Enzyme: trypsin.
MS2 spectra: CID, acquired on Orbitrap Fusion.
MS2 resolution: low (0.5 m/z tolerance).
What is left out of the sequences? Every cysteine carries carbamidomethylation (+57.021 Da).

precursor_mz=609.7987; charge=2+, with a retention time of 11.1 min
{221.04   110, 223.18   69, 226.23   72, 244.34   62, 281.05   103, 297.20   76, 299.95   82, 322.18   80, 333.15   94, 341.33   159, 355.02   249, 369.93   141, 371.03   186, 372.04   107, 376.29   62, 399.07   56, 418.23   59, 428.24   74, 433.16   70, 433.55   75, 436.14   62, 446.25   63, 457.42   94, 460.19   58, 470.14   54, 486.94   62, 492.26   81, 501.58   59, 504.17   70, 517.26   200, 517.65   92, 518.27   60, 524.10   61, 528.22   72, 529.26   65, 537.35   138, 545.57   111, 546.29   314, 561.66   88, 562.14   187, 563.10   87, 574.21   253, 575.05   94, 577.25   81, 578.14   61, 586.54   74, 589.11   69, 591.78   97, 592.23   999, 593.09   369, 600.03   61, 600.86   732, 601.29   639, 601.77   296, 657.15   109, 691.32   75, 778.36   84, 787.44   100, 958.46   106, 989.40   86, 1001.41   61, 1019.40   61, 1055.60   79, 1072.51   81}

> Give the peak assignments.
- p-H2O++, 600.86
- y5, 562.14
- y9++, 545.57
- b5, 657.15
- y5 iso1, 563.10
- b9, 1072.51
- b9-NH3, 1055.60
- y6, 691.32
- b4, 528.22
- y4, 433.16
- b8, 1001.41
- b3, 399.07

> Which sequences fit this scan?
ERLEEENTAK 98%

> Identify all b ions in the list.
b3, b4, b5, b8 and b9.

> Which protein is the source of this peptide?
Peptidyl-prolyl cis-trans isomerase (AB1Y20_017400, A0AB34JLM1), residues 25 to 34.